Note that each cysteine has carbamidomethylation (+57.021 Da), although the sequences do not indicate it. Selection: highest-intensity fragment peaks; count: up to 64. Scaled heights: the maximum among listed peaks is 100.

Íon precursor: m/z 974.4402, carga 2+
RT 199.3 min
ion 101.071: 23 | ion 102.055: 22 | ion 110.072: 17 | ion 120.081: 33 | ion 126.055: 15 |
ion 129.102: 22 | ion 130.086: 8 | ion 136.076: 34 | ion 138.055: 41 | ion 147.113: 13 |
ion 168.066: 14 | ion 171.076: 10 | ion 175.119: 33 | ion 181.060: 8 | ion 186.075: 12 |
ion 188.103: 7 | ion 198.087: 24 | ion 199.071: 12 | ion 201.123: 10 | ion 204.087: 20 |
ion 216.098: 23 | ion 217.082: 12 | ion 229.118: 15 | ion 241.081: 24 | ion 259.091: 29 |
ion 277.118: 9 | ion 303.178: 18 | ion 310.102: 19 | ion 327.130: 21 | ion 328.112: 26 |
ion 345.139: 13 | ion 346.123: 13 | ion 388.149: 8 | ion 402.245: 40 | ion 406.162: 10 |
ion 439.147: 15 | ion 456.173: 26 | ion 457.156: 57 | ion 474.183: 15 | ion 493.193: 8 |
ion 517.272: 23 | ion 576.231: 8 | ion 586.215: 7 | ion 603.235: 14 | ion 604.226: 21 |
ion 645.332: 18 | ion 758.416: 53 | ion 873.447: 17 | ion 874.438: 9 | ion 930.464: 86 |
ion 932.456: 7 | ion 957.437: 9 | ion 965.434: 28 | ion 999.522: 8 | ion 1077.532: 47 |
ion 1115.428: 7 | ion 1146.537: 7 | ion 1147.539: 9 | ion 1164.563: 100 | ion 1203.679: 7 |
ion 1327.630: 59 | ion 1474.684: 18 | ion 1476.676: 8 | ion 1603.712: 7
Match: QSEEFYSFGDLQDVQR
Confidence in the match: almost certain, 99%
PTMs: none
Formula: C85H122N22O31
Error: +0.6 ppm
Explained intensity: 78%
Source protein: Dynein axonemal heavy chain 7 (DNAH7, Q8WXX0)
Protein's organism: Homo sapiens
Observed mass: 1946.866 Da
Order not shown by the fragments: Q1-S2
Fragment ions: a1 101.071; immonium E 102.055; immonium F 120.081; immonium Y 136.076; y1 175.119; a2 188.103; b2-H2O 198.087; b2-NH3 199.071; internal DL-CO 201.123; b2 216.098; internal SE 217.082; internal DL 229.118; internal EE-H2O 241.081; internal EE 259.091; internal EF 277.118; y2 303.178; b3-H2O 327.130; b3-NH3 328.112; b3 345.139; internal SEE 346.123; internal EEF-H2O 388.149; y3 402.245; internal EEF 406.162; b4-H2O 456.173; b4-NH3 457.156; b4 474.183; internal SEEF 493.193; y4 517.272; b5-H2O 603.235; b5-NH3 604.226; y5 645.332; y6 758.416; y7 873.447; y8 930.464; precursor-H2O^2 965.434; y9 1077.532; y10-NH3 1147.539; y10 1164.563; y11 1327.630; y12 1474.684

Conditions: Material from Homo sapiens was analysed. Recorded for this sample: material: ejaculated spermatozoa. Digested with trypsin. Fragmentation = HCD.